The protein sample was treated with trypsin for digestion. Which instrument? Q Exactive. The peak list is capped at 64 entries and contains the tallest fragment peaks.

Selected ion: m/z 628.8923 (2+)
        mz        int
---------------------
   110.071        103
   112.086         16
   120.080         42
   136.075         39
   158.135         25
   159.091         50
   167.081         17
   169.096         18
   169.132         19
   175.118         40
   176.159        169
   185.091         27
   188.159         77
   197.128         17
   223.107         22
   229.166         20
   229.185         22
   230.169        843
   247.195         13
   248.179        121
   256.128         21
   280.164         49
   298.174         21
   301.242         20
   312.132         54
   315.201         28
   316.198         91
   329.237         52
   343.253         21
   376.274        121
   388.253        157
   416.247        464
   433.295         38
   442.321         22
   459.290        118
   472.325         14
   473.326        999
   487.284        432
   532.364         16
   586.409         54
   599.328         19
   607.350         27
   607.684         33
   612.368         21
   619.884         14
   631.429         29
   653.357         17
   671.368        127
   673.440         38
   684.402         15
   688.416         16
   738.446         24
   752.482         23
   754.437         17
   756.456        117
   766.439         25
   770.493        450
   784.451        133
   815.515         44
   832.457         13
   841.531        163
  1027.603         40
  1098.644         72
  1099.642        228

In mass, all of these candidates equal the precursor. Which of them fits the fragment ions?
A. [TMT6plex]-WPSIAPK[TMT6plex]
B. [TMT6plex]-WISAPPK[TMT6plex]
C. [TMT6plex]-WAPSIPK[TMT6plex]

It's C: [TMT6plex]-WAPSIPK[TMT6plex]. The number of matched b and y ions is 5 for A, 5 for B and 10 for C.

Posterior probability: 99%
Marked peaks: 159.091 W immonium, 167.081 PS-H2O internal, 169.096 AP internal, 185.091 PS internal, 230.169 cleaved tag, 256.128 APS internal, 280.164 PSI-H2O internal, 298.174 PSI internal, 376.274 y1, 388.253 a1, 416.247 b1, 459.290 a2, 473.326 y2, 487.284 b2, 586.409 y3, 619.884 prec-H2O^2, 653.357 b4-H2O, 671.368 b4, 673.440 y4, 752.482 y5-H2O, 756.456 a5, 766.439 b5-H2O, 770.493 y5, 784.451 b5, 841.531 y6